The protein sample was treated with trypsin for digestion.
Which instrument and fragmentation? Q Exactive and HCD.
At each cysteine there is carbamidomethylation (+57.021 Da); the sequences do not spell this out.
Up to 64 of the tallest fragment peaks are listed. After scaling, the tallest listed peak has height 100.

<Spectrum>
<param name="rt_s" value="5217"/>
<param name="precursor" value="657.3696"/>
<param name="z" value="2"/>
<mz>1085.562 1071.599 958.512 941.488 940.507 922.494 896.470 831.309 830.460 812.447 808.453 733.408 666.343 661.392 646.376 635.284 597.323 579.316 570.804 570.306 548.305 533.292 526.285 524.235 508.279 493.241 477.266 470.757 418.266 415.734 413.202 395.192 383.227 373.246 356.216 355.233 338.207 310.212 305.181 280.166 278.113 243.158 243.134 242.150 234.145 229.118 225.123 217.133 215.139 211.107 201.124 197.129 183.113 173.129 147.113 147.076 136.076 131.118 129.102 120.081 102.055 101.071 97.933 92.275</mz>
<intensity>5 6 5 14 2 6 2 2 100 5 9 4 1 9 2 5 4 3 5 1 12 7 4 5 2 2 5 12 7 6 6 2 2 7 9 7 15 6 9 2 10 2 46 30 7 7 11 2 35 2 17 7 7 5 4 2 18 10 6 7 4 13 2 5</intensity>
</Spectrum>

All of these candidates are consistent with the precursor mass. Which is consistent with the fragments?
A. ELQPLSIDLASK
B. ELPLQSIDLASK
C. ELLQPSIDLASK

Option C, ELLQPSIDLASK. Matched b and y ions by option: 10 for A, 10 for B and 14 for C.

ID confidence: confident
What each peak is:
mz,ion
147.113,y1
234.145,y2
305.181,y3
418.266,y4
533.292,y5
646.376,y6
733.408,y7
830.460,y8
415.734,y8^2+
958.512,y9
1071.599,y10
243.134,b2
356.216,b3
896.470,b8
129.102,y1-18
812.447,y8-18
940.507,y9-18
941.488,y9-17
470.757,y9-18^2+
225.123,b2-18
338.207,b3-18
102.055,a1
215.139,a2
173.129,int. SI-28
183.113,int. SI-18
201.124,int. SI
229.118,int. ID
242.150,int. LQ
355.233,int. LLQ
413.202,int. PSID
526.285,int. PSIDL
597.323,int. PSIDLA
101.071,imm. Q